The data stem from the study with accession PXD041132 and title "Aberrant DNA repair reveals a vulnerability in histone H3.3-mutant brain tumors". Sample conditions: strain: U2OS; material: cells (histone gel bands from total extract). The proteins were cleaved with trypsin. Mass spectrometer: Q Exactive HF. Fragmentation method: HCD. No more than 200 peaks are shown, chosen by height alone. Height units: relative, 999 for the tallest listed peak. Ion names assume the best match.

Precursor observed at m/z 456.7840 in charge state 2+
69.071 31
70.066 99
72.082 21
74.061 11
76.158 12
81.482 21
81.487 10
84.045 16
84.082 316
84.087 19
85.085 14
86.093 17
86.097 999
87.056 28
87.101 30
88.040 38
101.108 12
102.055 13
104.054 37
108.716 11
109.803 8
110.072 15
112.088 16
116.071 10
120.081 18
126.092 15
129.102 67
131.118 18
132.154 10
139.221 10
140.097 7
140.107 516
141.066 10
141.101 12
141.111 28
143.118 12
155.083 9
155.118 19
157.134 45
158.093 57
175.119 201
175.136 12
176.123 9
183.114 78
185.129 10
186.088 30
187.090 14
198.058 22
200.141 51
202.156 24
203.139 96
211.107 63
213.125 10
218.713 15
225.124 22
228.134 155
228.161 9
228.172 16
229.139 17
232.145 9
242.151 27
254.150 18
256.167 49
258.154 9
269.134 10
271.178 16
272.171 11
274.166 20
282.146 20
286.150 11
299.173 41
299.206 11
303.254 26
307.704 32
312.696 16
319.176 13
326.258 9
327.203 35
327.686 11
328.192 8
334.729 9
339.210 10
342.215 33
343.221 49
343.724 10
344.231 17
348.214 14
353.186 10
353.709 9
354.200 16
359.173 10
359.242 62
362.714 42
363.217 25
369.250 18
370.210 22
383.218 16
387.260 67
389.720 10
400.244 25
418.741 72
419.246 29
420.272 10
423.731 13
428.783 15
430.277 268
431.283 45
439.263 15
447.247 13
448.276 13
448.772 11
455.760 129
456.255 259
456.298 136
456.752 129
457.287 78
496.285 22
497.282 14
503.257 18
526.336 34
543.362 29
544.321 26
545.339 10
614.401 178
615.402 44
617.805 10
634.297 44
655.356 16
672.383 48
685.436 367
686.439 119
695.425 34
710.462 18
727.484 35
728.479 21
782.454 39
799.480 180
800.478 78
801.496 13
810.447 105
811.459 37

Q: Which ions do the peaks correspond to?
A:
- imm. L/I, 86.097
- imm. N, 87.056
- imm. L/I iso1, 87.101
- imm. R-NH3, 112.088
- y1-NH3, 158.093
- y1, 175.119
- y1 iso1, 176.123
- int. NA, 186.088
- a2, 200.141
- b2-NH3, 211.107
- b2, 228.134
- int. AK(prop)-CO, 228.172
- b2 iso1, 229.139
- b4^2, 242.151
- int. AK(prop), 256.167
- a3, 271.178
- b3-NH3, 282.146
- b3, 299.173
- y4^2, 307.704
- int. AK(prop)A, 327.203
- y2-NH3, 342.215
- y5^2, 343.221
- y5^2 iso1, 343.724
- y2, 359.242
- int. NAK(prop), 370.210
- y6^2, 400.244
- y3, 430.277
- y3 iso1, 431.283
- prec-NH3^2, 448.276
- y4, 614.401
- y4 iso1, 615.402
- y5, 685.436
- y5 iso1, 686.439
- y6-NH3, 782.454
- y6, 799.480
- y6 iso1, 800.478

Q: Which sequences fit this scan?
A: INAK(prop)AK(prop)R [90%]

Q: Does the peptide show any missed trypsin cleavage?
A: No, none.

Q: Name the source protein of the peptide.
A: Programmed cell death protein 4 (PDCD4, Q53EL6), residues 55 to 61.

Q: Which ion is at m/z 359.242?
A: The ion at m/z 359.242 is y2, corresponding to the last 2 residues (KR), charge 1+.

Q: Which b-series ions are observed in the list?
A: b2, b3 and b4.